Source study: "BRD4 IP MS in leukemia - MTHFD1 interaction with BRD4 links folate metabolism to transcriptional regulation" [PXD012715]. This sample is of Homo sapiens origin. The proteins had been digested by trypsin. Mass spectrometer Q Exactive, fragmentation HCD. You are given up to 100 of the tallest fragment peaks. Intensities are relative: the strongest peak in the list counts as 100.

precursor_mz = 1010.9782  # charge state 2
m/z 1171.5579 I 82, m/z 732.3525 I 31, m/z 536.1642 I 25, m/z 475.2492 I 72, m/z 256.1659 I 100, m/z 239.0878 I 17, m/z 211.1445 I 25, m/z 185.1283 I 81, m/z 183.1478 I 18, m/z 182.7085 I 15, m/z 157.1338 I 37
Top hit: ALALNC(mmts)FAPINDQEGAEAK
Match confidence: 90%
Mods: methylthio (MMTS) blocking on C6 | Formula: C86H137N23O29S2 | Calculated mass: 2019.9394 Da | Precursor mass error: +1.2 ppm | Share of listed intensity explained: 89% | Cleavages seen: 5 of 18 | Protein match: E3 ubiquitin-protein ligase UHRF1 (UHRF1, Q96T88) | Residues: 507-525 | Organism: Homo sapiens | Order not fixed by the main ion series: A1-L2, L4-A8, P9-D12, Q13-E14, G15-K19
Peak annotations:
157.1338	a2
183.1478	PI-28 internal
185.1283	b2
211.1445	PI internal
256.1659	b3
475.2492	y5
732.3525	y7
1171.5579	y11